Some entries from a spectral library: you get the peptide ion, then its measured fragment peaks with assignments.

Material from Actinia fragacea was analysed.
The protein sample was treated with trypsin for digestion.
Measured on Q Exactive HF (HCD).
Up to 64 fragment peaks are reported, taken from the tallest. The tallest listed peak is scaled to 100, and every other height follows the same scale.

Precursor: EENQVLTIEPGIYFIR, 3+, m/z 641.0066
102.055 [18] a1; 108.550 [9]; 117.700 [8]
120.080 [15] imm F; 140.212 [8]; 147.760 [9]
152.534 [7]; 155.081 [16] internal-PG; 170.812 [10]
175.118 [19] y1; 178.933 [9]; 181.420 [8]
187.107 [10]; 187.143 [14] internal-LT-CO; 189.123 [14]
215.138 [10] internal-LT; 300.155 [9]; 303.777 [28]
326.170 [30]; 411.257 [8]; 433.249 [30] y7++
435.270 [13] y3; 439.255 [10]; 483.182 [9] b4-H2O
501.190 [11] b4; 510.288 [16]; 582.251 [9] b5-H2O
598.330 [26] y4; 600.259 [9] b5; 611.512 [9]
655.828 [9]; 702.753 [9]; 751.629 [8]
768.435 [28] y6; 796.374 [10] b7-H2O; 865.490 [100] y7
877.454 [11]; 994.533 [9] y8; 997.500 [8]
1031.471 [9]; 1092.547 [10]; 1107.610 [12] y9
1121.662 [9]; 1122.348 [9]; 1368.930 [9]
ID confidence: confident